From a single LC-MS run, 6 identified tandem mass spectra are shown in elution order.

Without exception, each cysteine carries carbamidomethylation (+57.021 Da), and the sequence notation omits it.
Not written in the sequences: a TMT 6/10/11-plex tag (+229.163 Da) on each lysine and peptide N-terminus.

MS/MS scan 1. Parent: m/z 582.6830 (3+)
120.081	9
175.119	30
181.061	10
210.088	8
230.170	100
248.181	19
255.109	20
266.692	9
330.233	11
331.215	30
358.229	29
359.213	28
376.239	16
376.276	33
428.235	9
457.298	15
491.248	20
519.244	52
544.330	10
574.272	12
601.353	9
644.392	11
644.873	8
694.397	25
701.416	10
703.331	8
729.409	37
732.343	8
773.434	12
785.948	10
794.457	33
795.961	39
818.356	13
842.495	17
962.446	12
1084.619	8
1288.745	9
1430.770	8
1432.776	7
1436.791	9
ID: QVSGQLLEERK isolated at M+1
Match probability: 99%
Mods: only the fixed ones
Matched intensity: 47%
Neutral mass: 1745.027 Da (M+1 peak)
Order taken from the database: L7-E8
Explained peaks:
120.081	9	?
175.119	30	?
181.061	10	?
210.088	8	?
230.170	100	cleaved tag
248.181	19	?
255.109	20	?
266.692	9	y2²⁺
330.233	11	a1
331.215	30	y3²⁺
358.229	29	b1
359.213	28	?
376.239	16	?
376.276	33	y1
428.235	9	?
457.298	15	b2
491.248	20	?
519.244	52	?
544.330	10	b3
574.272	12	?
601.353	9	b4
644.392	11	y3-NH3
644.873	8	y9²⁺
694.397	25	?
701.416	10	a5
703.331	8	?
729.409	37	b5
732.343	8	?
773.434	12	y4-NH3
785.948	10	?
794.457	33	?
795.961	39	?
818.356	13	?
842.495	17	b6
962.446	12	?
1084.619	8	b8
1288.745	9	y9
1430.770	8	?
1432.776	7	?
1436.791	9	?

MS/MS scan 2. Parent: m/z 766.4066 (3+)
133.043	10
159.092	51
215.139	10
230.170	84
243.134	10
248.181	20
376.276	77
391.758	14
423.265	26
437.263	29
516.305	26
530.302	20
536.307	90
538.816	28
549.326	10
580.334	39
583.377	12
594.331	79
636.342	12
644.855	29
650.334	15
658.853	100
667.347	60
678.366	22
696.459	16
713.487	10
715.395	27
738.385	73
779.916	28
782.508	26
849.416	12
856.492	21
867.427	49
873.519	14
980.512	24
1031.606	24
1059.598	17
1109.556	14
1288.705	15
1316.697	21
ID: RLTLCWQELEAMCK isolated at M+1
Match probability: 99%
Mods: only the fixed ones
Matched intensity: 80%
Neutral mass: 2296.198 Da (M+1 peak)
Order taken from the database: R1-L4
Explained peaks:
133.043	10	immonium C(cam)
159.092	51	immonium W
215.139	10	internal-LT
230.170	84	cleaved tag
243.134	10	internal-EL
248.181	20	?
376.276	77	y1
391.758	14	?
423.265	26	?
437.263	29	b5²⁺
516.305	26	?
530.302	20	b6²⁺
536.307	90	y2
538.816	28	?
549.326	10	?
580.334	39	?
583.377	12	b3-NH3
594.331	79	b7²⁺
636.342	12	?
644.855	29	?
650.334	15	b8-NH3²⁺
658.853	100	b8²⁺
667.347	60	y3
678.366	22	?
696.459	16	b4-NH3
713.487	10	b4
715.395	27	b9²⁺
738.385	73	y4
779.916	28	b10²⁺
782.508	26	?
849.416	12	y5-H2O
856.492	21	b5-NH3
867.427	49	y5
873.519	14	b5
980.512	24	y6
1031.606	24	a6
1059.598	17	b6
1109.556	14	y7
1288.705	15	a8
1316.697	21	b8

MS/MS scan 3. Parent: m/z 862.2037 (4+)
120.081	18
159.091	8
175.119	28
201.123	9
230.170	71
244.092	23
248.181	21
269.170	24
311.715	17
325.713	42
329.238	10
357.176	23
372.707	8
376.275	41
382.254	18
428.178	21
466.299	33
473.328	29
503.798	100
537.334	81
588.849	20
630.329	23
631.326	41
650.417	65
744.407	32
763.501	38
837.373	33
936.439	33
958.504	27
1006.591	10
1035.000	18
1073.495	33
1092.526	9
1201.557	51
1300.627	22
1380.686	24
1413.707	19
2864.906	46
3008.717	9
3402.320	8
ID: VHAILQDLGLSPGASDVELVQHVCAAVCTR isolated at M+1
Match probability: 99%
Mods: only the fixed ones
Matched intensity: 69%
Neutral mass: 3444.786 Da (M+1 peak)
Order taken from the database: Q6-D7, L8-G9, L10-S11, P12-E18, C24-T29
Explained peaks:
120.081	18	?
159.091	8	?
175.119	28	y1
201.123	9	internal-LS
230.170	71	cleaved tag
244.092	23	internal-QD
248.181	21	?
269.170	24	b3²⁺
311.715	17	?
325.713	42	b4²⁺
329.238	10	b1
357.176	23	internal-LQD
372.707	8	?
376.275	41	?
382.254	18	b5²⁺
428.178	21	internal-PGASD
466.299	33	b2
473.328	29	?
503.798	100	b7²⁺
537.334	81	b3
588.849	20	b9²⁺
630.329	23	?
631.326	41	?
650.417	65	b4
744.407	32	?
763.501	38	b5
837.373	33	y7
936.439	33	y8
958.504	27	?
1006.591	10	b7
1035.000	18	y19²⁺
1073.495	33	y9
1092.526	9	?
1201.557	51	y10
1300.627	22	y11
1380.686	24	?
1413.707	19	y12
2864.906	46	?
3008.717	9	?
3402.320	8	?

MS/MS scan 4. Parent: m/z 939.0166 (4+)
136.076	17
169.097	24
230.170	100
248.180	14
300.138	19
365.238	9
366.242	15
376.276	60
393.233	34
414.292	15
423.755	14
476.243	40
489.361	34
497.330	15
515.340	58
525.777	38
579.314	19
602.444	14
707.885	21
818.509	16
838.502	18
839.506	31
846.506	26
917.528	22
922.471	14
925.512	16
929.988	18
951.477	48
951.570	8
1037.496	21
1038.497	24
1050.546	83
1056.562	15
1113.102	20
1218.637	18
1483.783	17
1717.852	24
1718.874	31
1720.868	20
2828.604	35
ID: AITPPHPASQANIIFDITEGNLRDSFDIIK isolated at M+1
Match probability: 90%
Mods: only the fixed ones
Matched intensity: 40%
Neutral mass: 3752.037 Da (M+1 peak)
Order taken from the database: A1-I2, P4-H6, P7-N12, F15-D16, I17-D24, S25-D27
Explained peaks:
136.076	17	?
169.097	24	?
230.170	100	cleaved tag
248.180	14	?
300.138	19	?
365.238	9	?
366.242	15	?
376.276	60	y1
393.233	34	?
414.292	15	b2
423.755	14	b6²⁺
476.243	40	?
489.361	34	y2
497.330	15	b3-H2O
515.340	58	b3
525.777	38	?
579.314	19	?
602.444	14	y3
707.885	21	b12²⁺
818.509	16	a6
838.502	18	?
839.506	31	?
846.506	26	b6
917.528	22	?
922.471	14	?
925.512	16	y14²⁺
929.988	18	?
951.477	48	?
951.570	8	y6
1037.496	21	?
1038.497	24	?
1050.546	83	?
1056.562	15	y16²⁺
1113.102	20	y17²⁺
1218.637	18	?
1483.783	17	?
1717.852	24	?
1718.874	31	?
1720.868	20	?
2828.604	35	?

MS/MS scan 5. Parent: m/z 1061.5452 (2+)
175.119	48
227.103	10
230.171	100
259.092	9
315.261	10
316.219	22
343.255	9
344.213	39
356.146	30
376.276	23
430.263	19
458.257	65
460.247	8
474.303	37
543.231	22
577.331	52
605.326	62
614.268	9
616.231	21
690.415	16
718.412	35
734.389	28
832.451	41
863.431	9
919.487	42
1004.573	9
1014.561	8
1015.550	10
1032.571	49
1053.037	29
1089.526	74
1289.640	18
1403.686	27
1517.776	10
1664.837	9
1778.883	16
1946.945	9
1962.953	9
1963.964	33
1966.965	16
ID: NNFLNSLPEEMESLVR isolated at M+1
Match probability: 99%
Mods: only the fixed ones
Matched intensity: 81%
Neutral mass: 2121.076 Da (M+1 peak)
Order taken from the database: P8-E9, M11-E12, S13-V15
Explained peaks:
175.119	48	y1
227.103	10	internal-PE
230.171	100	cleaved tag
259.092	9	internal-EE
315.261	10	?
316.219	22	a1
343.255	9	?
344.213	39	b1
356.146	30	internal-PEE
376.276	23	?
430.263	19	a2
458.257	65	b2
460.247	8	?
474.303	37	y4
543.231	22	?
577.331	52	a3
605.326	62	b3
614.268	9	?
616.231	21	internal-PEEME
690.415	16	a4
718.412	35	b4
734.389	28	y6
832.451	41	b5
863.431	9	y7
919.487	42	b6
1004.573	9	a7
1014.561	8	b7-H2O
1015.550	10	b7-NH3
1032.571	49	b7
1053.037	29	?
1089.526	74	y9
1289.640	18	y11
1403.686	27	y12
1517.776	10	?
1664.837	9	?
1778.883	16	?
1946.945	9	?
1962.953	9	?
1963.964	33	?
1966.965	16	?

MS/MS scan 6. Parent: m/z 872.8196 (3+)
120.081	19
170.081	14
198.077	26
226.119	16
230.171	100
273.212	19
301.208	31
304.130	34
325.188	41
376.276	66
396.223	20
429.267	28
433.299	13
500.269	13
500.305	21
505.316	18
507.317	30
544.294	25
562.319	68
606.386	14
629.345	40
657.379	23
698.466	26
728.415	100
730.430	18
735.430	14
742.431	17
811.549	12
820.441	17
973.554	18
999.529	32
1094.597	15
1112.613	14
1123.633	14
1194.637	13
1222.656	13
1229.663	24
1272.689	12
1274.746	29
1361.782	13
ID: AQAELQELLTIAERWEEK isolated at M+1
Match probability: 99%
Mods: only the fixed ones
Matched intensity: 42%
Neutral mass: 2615.437 Da (M+1 peak)
Order taken from the database: Q6-E7, L9-R14, W15-E16
Explained peaks:
120.081	19	?
170.081	14	?
198.077	26	?
226.119	16	?
230.171	100	cleaved tag
273.212	19	a1
301.208	31	b1
304.130	34	?
325.188	41	?
376.276	66	y1
396.223	20	?
429.267	28	b2
433.299	13	?
500.269	13	?
500.305	21	b3
505.316	18	y2
507.317	30	?
544.294	25	y6-H2O²⁺
562.319	68	?
606.386	14	?
629.345	40	b4
657.379	23	?
698.466	26	?
728.415	100	?
730.430	18	?
735.430	14	?
742.431	17	b5
811.549	12	?
820.441	17	y4
973.554	18	?
999.529	32	b7
1094.597	15	b8-H2O
1112.613	14	b8
1123.633	14	?
1194.637	13	?
1222.656	13	?
1229.663	24	?
1272.689	12	y8-NH3
1274.746	29	?
1361.782	13	?

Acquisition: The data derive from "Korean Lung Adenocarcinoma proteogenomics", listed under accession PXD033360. Sample from Homo sapiens. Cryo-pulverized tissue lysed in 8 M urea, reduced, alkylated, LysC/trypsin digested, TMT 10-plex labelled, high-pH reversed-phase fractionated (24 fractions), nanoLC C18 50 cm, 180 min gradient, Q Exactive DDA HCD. Sample conditions: material: lung tissue; clinical group: never-smoker lung adenocarcinoma without EGFR or ALK alteration; extract: tryptic peptides, high-pH reversed-phase fraction, global proteome; fraction: 16. Enzyme: trypsin. The mass spectrometer used was Q Exactive, with HCD as the fragmentation method.